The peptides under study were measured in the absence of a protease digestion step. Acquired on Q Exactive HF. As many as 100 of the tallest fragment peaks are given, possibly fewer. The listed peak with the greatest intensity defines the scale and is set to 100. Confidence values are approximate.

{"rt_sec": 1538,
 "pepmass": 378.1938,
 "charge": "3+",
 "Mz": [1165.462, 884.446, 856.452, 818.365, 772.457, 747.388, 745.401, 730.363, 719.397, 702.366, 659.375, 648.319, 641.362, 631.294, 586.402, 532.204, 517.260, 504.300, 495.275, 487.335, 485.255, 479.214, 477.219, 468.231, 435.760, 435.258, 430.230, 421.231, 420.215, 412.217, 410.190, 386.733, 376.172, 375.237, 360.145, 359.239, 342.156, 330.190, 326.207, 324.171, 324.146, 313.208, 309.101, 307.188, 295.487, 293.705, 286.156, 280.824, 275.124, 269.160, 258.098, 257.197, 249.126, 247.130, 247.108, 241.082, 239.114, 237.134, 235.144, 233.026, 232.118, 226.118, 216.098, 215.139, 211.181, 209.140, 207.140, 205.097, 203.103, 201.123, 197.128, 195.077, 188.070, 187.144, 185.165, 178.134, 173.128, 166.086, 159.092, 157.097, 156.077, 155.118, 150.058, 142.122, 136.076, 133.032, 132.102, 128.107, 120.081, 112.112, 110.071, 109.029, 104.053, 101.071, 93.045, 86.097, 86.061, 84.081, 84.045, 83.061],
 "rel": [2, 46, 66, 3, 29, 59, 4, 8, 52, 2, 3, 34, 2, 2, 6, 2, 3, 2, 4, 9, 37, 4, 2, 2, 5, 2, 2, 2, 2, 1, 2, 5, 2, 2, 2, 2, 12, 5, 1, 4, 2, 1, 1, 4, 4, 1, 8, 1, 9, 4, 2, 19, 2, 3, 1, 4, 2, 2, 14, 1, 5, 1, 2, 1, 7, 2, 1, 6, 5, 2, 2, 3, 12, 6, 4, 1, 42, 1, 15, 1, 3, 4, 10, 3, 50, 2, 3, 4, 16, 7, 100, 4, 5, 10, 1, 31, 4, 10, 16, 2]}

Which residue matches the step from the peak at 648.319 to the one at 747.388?
A gap of 99.069 fits valine (V), residue mass 99.068.

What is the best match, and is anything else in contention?
RRGDYVHVM
Posterior probability: 99%

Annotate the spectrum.
Imm-H 110.071 | a7 856.452 | b6 747.388 | a6 719.397 | Imm-Y 136.076 | b7 884.446 | b4 485.255 | b5 648.319 | y1 150.058 | b6-17 730.363 | Imm-M 104.053 | y2 249.126 | b4-17 468.231 | b5-17 631.294 | b2 313.208

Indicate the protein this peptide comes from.
Galactoside alpha-(1,2)-fucosyltransferase 2 (FUT2, Q10981), residues 201 to 209.

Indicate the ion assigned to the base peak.
Identity of m/z 110.071: Imm-H - the immonium ion of histidine.

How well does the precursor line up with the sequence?
Expected m/z 378.1942; deviation -1.0 ppm.